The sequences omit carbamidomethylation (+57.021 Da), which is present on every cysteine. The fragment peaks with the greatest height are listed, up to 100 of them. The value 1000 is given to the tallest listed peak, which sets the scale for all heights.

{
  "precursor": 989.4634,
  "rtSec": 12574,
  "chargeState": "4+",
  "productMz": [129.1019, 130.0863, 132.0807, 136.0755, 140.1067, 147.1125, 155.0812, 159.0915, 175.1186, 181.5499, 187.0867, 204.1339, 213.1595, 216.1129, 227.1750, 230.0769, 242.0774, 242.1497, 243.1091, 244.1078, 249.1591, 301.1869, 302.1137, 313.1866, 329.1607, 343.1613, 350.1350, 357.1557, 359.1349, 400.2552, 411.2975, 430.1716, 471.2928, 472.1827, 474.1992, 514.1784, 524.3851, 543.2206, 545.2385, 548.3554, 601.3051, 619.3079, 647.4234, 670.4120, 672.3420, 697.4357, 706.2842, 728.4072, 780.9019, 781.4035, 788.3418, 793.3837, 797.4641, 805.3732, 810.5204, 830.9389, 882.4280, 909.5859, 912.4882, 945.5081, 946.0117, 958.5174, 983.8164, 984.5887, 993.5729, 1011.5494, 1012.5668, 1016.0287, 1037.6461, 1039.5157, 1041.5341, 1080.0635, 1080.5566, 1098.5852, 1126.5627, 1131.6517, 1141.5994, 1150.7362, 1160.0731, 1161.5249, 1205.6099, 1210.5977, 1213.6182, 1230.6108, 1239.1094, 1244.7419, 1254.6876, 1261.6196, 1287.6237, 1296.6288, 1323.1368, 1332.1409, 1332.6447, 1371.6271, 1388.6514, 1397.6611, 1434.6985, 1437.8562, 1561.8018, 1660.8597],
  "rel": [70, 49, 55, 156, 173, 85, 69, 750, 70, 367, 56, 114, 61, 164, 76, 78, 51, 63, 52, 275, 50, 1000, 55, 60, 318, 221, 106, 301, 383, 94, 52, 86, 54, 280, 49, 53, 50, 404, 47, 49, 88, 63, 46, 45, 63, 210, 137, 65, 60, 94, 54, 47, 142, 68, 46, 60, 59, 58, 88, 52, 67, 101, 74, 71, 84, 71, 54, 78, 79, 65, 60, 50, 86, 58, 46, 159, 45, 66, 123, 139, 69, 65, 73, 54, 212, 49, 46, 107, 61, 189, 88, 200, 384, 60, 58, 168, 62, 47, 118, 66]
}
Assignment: (+43.01)-AGWNAYIDNLMADGTCQDAAIVGYKDSPSVWAAVPGK (prob. 0.80)
Observed mass: 3953.824 Da
Explained peaks:
ion	m/z
y1-18	129.1019
y1-17	130.0863
imm Y	136.0755
y1	147.1125
int(PG)	155.0812
imm W	159.0915
y2	204.1339
int(IV)	213.1595
int(GW-28)	216.1129
int(DN)	230.0769
int(AAV)	242.1497
int(GW)	244.1078
y3	301.1869
int(WAA)	329.1607
int(IDN)	343.1613
y4	400.2552
y5	471.2928
int(DNLM)	474.1992
y7	728.4072
y15^2	781.4035
y16^2	830.9389
y19^2	958.5174
y20^2	1016.0287
y21^2	1080.0635
y21^2 13C	1080.5566
y11	1098.5852
y22^2	1160.0731
b10	1161.5249
y23^2	1210.5977
y12	1213.6182
y24^2	1239.1094
y25-18^2	1287.6237
y25^2	1296.6288
y26-18^2	1323.1368
y26^2	1332.1409
y26^2 13C	1332.6447
b25^2	1371.6271
y27-18^2	1388.6514
y27^2	1397.6611
y15	1561.8018
y16	1660.8597

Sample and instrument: Species listed for the study: Escherichia coli and Homo sapiens. Conditions of this sample: strain: A549; material: cells; treatment: no fixation; dose: 1 mM labeling reagent; time: 30 min labeling; medium: Ham's F-12K with 10% FBS. Digest: trypsin. The instrument in this experiment was Orbitrap Eclipse; ions were fragmented by HCD.